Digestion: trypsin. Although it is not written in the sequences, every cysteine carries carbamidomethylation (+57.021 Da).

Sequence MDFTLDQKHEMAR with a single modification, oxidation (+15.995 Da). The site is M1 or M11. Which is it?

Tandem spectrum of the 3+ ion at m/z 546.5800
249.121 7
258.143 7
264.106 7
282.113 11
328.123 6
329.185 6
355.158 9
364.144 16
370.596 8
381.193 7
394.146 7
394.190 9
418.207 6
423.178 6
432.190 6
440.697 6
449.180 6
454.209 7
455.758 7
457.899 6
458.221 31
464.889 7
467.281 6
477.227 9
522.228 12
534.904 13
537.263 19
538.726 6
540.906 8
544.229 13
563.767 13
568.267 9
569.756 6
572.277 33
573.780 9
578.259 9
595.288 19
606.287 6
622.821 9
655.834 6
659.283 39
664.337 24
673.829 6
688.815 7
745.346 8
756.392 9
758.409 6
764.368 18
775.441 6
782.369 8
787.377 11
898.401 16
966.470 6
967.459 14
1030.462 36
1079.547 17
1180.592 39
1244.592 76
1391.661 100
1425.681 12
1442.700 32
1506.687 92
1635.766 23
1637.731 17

y10 at 1244.592, y11 at 1391.661 and y12 at 1506.687 can be matched with the modification on M11, but not with it on M1. The modification sits at M11, so the peptide is MDFTLDQKHEM[Oxidation]AR.

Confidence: 99%
Peak labels:
ion	m/z
y4	522.228
y5	659.283
y6	787.377
y6++	394.190
y7++	458.221
y8	1030.462
y9++	572.277
y10	1244.592
y11	1391.661
y12	1506.687
y5-CH4SO	595.288
y7-NH3	898.401
y8-CH4SO	966.470
y9-CH4SO	1079.547
y9-NH3++	563.767
y10-CH4SO	1180.592
precursor-NH3+++	540.906
precursor	1637.731
internal-FT	249.121
internal-DFT	364.144
internal-DFTL	477.227